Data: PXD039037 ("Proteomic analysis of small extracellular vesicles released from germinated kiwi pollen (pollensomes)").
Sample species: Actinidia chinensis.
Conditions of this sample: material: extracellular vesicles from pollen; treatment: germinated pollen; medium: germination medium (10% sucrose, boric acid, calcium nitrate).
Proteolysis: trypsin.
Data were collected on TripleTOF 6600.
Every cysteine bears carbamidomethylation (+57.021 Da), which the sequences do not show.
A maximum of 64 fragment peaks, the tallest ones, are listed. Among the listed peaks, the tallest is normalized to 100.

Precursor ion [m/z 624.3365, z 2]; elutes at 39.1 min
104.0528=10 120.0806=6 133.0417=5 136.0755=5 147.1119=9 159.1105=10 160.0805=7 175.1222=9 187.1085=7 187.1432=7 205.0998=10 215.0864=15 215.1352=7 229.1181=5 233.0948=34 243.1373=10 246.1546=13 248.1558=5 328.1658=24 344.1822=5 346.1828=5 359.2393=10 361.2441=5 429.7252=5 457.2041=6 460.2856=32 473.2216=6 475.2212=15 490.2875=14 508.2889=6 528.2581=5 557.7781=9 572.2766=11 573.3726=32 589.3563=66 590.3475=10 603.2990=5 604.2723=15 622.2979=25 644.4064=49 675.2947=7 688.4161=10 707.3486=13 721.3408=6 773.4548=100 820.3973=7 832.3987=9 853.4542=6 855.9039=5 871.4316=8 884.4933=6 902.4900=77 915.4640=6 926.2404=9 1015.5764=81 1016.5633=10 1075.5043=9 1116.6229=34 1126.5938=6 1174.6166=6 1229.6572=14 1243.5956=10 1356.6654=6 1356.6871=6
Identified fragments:
y1+ +R: 175.1222
y2+ +A: 246.1546
y3+ +L: 359.2393
y4+ +T: 460.2856
y5+ +L: 573.3726
y6+ +A: 644.4064
y7+ +E: 773.4548
y8+ +E: 902.4900
y9+ +L: 1015.5764
y9++: 508.2889
y10+ +T: 1116.6229
b2+ +MT: 233.0948
b3+ +L: 346.1828
b4+ +E: 475.2212
b5+ +E: 604.2723
b6+ +A: 675.2947
y8-H2O+: 884.4933
b2-H2O+: 215.0864
b3-H2O+: 328.1658
b4-H2O+: 457.2041
b8-H2O+: 871.4316
a2+: 205.0998
TLE internal: 344.1822
TLEE internal: 473.2216
immonium M: 104.0528
Likeliest peptide: MTLEEALTLAR
Conf.: 0.99
Competing matches: n/a
Formula: C53H94N14O18S | Theoretical neutral mass: 1246.6591 Da | Mass error: -0.5 ppm | Backbone bonds with an ion: 10 of 10 | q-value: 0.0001 | Measured neutral mass: 1246.658 Da